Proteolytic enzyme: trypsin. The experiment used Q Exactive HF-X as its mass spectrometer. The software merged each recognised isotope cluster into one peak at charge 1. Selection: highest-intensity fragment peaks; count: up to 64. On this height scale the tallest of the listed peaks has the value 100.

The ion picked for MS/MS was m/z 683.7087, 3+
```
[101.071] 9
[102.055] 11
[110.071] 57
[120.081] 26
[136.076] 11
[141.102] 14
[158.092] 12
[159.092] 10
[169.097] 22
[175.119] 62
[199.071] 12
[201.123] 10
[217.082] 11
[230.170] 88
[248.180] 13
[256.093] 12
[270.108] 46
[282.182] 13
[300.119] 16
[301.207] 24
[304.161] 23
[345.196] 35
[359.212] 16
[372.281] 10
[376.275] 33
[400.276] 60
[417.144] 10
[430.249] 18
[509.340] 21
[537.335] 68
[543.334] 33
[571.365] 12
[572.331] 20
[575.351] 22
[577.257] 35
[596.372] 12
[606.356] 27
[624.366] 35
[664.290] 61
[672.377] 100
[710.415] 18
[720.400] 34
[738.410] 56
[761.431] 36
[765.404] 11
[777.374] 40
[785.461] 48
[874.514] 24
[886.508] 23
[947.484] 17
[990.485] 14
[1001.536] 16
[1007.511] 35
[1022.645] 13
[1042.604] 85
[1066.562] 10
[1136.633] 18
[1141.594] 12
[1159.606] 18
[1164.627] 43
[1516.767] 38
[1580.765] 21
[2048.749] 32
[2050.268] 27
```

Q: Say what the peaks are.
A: 175.119 = y1+ +R; 575.351 = y5+; 761.431 = y6+ +W; 874.514 = y7+ +L; 1042.604 = y9+ +PA; 301.207 = b1+ +[+229.1629]-A; 400.276 = b2+ +V; 537.335 = b3+ +H; 624.366 = b4+ +S; 738.410 = b5+ +N; 1007.511 = b8+ +PGD; 158.092 = y1-NH3+; 606.356 = b4-H2O+; 720.400 = b5-H2O+; 990.485 = b8-NH3+; 372.281 = a2+; 509.340 = a3+; 596.372 = a4+; 710.415 = a5+; 270.108 = internal PGD; 282.182 = internal PAL; 110.071 = Imm-H; 159.092 = Imm-W; 230.170 = intact tag

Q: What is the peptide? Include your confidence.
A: [+229.1629]-AVHSNPGDPALWSLLSR (confidence 99%)

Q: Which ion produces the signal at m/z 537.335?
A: Identity of m/z 537.335: b3+ - the first 3 residues (AVH), charge 1+.